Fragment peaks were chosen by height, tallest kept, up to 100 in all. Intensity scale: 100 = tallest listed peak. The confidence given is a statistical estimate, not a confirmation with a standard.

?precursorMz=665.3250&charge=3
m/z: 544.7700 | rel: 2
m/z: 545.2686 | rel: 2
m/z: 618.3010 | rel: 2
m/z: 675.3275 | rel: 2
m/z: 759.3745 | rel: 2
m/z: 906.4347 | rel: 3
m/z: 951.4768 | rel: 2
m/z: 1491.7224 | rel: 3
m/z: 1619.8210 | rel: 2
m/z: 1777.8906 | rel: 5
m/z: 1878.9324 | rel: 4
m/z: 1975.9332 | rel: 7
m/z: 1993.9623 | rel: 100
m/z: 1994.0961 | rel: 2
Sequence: DTGTKTAYLHFNENVQR
Match confidence: very high
PTMs: none | Molecular formula: C86H132N26O29 | Mass error: -6.1 ppm | Matched intensity: 94% | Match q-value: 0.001 | Precursor neutral mass: 1992.953 Da | Peptide ends: one end was not made by the enzyme | Order not shown by the fragments: G3-T4, T6-A7, Y8-L9, N12-R17
Fragment matches: 759.37: y6, 906.43: y7, 1491.72: y12, 1619.82: y13, 1777.89: y15, 1878.93: y16, 675.33: b7, 951.48: b9, 544.77: b10 2+, 618.30: b11 2+, 1993.96: precursor, 545.27: b10 2+ isotope

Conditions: Protease: trypsin. The peptide ions were fragmented by CID; the mass spectrometer was timsTOF Pro.